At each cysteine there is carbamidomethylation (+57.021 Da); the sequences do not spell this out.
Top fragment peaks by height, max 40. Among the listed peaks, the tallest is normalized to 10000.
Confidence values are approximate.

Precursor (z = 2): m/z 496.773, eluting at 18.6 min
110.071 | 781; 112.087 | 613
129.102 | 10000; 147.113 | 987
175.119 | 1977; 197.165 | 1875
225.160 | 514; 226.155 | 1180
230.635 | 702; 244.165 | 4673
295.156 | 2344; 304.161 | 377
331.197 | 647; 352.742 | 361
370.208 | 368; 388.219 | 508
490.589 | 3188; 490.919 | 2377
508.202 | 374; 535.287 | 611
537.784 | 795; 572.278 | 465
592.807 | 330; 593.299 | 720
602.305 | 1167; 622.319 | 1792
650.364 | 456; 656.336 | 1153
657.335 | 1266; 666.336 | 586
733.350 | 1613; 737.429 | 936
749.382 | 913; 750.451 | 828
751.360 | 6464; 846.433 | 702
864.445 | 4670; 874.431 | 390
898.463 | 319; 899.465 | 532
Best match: KIESFGSPK
Confidence in the match: confident, 99%
Mods: none; Elemental formula: C45H73N11O14; Share of listed intensity explained: 59%; Bonds covered: 8 of 8
Fragment assignments:
129.102 → y1-H2O
147.113 → y1
225.160 → b2-NH3
226.155 → y2-H2O
244.165 → y2
331.197 → y3
370.208 → y4-H2O
388.219 → y4
535.287 → y5
622.319 → y6
733.350 → y7-H2O
749.382 → b7
751.360 → y7
846.433 → b8
864.445 → y8

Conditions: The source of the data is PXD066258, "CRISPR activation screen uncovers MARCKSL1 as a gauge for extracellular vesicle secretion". Taxonomy: Homo sapiens. The study asks how cells balance plasma membrane budding and late endosome fusion in extracellular vesicle release, following up a CRISPRa screen that identified MARCKSL1 as a regulator of CD63 surface display. These runs are gel bands from TurboID proximity biotinylation pull-downs used to find MARCKSL1 interaction partners in human cells. The digestion used trypsin. These are HCD spectra.